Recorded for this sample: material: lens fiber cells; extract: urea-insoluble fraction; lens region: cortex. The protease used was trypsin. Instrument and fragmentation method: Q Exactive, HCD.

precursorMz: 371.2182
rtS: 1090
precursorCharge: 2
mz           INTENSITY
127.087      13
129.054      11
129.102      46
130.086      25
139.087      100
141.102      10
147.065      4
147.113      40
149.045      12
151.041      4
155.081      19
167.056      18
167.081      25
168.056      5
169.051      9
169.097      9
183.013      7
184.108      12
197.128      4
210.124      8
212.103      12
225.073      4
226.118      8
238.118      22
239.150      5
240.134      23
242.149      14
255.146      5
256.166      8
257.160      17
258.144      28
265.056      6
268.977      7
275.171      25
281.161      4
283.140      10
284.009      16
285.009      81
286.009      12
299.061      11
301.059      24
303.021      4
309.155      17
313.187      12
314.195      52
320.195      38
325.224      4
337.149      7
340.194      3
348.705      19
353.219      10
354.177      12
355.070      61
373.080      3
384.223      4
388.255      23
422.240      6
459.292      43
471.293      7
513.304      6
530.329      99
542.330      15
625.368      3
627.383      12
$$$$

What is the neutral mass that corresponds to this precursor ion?
The expression (m/z − 1.00728) × 2 evaluates to 740.422 Da.

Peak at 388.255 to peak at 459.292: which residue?
A difference of 71.037 is observed; it matches alanine (A), residue mass 71.037.

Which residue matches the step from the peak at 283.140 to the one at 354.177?
The match is alanine (A): gap 71.037, residue mass 71.037.

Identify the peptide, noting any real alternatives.
(cam)-GPAAIQK, strong, 85%; alternatively something unlisted, very weak, 15%

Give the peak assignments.
129.10 (y1-H2O), 130.09 (y1-NH3), 147.11 (y1), 184.11 (a2), 212.10 (b2), 240.13 (internal PAA), 255.15 (a3), 256.17 (internal AAI), 257.16 (y2-H2O), 258.14 (y2-NH3), 275.17 (y2), 283.14 (b3), 313.19 (internal AIQ), 314.20 (y6^2), 353.22 (internal PAAI), 354.18 (b4), 384.22 (internal AAIQ), 388.26 (y3), 459.29 (y4), 513.30 (y5-NH3), 530.33 (y5), 627.38 (y6)

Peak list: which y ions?
y1, y2, y3, y4, y5 and y6.

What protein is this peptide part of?
Keratin, type I cytoskeletal 9 (KRT9, P35527), residues 193 to 199.